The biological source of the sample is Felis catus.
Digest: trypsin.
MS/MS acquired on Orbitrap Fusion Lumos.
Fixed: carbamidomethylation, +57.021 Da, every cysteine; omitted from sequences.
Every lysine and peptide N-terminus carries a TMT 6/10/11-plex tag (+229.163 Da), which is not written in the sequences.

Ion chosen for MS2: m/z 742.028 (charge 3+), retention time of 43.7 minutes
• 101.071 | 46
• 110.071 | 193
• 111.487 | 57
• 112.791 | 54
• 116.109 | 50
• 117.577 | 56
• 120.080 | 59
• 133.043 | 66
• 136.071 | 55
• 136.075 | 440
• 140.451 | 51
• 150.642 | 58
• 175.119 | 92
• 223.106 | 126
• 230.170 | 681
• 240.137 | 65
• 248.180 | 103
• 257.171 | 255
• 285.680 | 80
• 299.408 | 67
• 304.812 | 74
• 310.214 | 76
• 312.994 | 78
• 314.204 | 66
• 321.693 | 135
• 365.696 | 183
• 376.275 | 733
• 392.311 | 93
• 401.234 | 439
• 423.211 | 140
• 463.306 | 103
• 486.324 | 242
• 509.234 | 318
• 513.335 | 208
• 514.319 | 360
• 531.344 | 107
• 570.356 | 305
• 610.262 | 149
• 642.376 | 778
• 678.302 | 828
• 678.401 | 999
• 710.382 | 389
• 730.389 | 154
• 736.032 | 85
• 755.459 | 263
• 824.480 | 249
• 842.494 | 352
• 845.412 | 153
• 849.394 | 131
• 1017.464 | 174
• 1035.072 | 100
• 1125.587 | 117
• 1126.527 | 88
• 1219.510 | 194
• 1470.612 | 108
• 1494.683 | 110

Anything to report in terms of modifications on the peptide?
No modifications to list.

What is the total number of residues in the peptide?
A total of 16 residues.

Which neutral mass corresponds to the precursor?
2223.062 Da, the result of (m/z minus 1.00728) times 3.

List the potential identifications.
GNIQLSYSDGDDCGHK (prob. 99%)

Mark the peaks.
376.28	y1
513.34	y2
257.17	y2²⁺
570.36	y3
285.68	y3²⁺
730.39	y4
365.70	y4²⁺
845.41	y5
423.21	y5²⁺
1017.46	y7
509.23	y7²⁺
1219.51	y9
610.26	y9²⁺
401.23	b2
514.32	b3
642.38	b4
755.46	b5
842.49	b6
1494.68	b12
824.48	b6-H2O
486.32	a3
736.03	prec-H2O³⁺
101.07	Q immonium
110.07	H immonium
133.04	C(cam) immonium
136.08	Y immonium
230.17	tag ion

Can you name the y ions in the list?
y1, y2, y3, y4, y5, y7 and y9.

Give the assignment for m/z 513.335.
Assignment for m/z 513.335: y2, i.e. the last 2 residues (HK), charge 1+.